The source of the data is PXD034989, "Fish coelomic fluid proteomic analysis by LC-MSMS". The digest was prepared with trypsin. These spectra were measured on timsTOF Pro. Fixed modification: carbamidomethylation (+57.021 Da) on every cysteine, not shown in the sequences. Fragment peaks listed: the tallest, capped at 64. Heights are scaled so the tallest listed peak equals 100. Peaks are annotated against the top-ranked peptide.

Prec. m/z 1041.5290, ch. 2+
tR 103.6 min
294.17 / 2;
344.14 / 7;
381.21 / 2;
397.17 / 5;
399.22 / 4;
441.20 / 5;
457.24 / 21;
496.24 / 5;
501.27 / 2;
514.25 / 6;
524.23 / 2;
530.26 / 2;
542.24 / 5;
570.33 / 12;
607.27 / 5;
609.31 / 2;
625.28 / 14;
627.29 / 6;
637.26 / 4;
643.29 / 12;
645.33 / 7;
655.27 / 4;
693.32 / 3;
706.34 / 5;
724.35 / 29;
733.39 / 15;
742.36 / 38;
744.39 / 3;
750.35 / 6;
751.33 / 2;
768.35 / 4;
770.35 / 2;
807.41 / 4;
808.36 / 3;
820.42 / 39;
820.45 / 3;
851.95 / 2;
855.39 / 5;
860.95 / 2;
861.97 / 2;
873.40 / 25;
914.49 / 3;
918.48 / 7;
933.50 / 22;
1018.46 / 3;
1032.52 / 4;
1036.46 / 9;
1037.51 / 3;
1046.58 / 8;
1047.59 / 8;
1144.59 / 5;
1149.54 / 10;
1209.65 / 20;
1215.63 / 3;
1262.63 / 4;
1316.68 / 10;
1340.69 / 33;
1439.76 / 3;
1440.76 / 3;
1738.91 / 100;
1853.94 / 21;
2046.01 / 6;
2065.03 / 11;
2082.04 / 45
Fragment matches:
457.24,y3
570.33,y4
733.39,y5
820.42,y6
933.50,y7
1046.58,y8
1209.65,y9
1340.69,y10
1439.76,y11
1738.91,y14
1853.94,y15
344.14,b3
441.20,b4
542.24,b5
643.29,b6
742.36,b7
873.40,b8
1036.46,b9
1149.54,b10
1262.63,b11
860.95,y14-H2O^2
524.23,b5-H2O
625.28,b6-H2O
724.35,b7-H2O
855.39,b8-H2O
1018.46,b9-H2O
514.25,a5
1032.52,precursor-H2O^2
2082.04,precursor
399.22,int(PTTV)
530.26,int(PTTVM)
693.32,int(PTTVMY)
1047.59,y8 isotope
1440.76,y11 isotope
ID: DLDPTTVMYLLSYIYFK (0.99)
Mods: none
Matched intensity: 81%
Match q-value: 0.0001
Apparently also in the isolation window: EYNTFITAETGLVGSSPAAR, charge 2, m/z 1042.52; its peaks: y5 501.27, y7 645.33, b5 655.27, y8 744.39, b6 768.35, y12 1144.59, y13 1215.63, y14 1316.68